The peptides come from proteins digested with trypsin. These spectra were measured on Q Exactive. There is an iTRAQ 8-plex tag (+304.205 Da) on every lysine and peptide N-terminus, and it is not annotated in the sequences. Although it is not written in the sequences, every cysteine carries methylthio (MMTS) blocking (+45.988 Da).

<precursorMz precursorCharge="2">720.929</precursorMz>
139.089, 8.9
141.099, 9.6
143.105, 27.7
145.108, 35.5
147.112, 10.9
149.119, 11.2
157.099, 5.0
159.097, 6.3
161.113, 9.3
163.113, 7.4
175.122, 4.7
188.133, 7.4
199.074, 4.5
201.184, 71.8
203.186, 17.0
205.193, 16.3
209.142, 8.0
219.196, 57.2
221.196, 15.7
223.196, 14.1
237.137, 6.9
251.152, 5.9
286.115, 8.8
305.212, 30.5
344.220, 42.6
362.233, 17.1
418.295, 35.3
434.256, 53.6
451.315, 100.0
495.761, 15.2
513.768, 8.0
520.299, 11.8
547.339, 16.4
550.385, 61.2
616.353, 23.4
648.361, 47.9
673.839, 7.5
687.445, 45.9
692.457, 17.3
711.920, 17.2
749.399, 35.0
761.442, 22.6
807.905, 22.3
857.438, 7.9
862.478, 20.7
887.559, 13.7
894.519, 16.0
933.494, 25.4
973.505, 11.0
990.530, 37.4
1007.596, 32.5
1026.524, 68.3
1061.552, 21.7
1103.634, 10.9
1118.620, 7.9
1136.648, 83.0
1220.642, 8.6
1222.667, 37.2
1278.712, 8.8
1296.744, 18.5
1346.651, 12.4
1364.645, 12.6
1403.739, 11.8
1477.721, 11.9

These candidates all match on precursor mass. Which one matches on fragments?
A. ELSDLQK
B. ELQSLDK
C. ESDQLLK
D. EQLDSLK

(A)
The matched b and y ions number 9 for A, 6 for B, 4 for C and 4 for D.

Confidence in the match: 90%
Annotation:
305.212 tag ion
434.256 b(1)
451.315 y(1)
547.339 b(2)
616.353 b(3)-H2O
692.457 y(3)
711.920 parent-H2O++
749.399 b(4)
862.478 b(5)
894.519 y(5)
973.505 b(6)-NH3
990.530 b(6)
1007.596 y(6)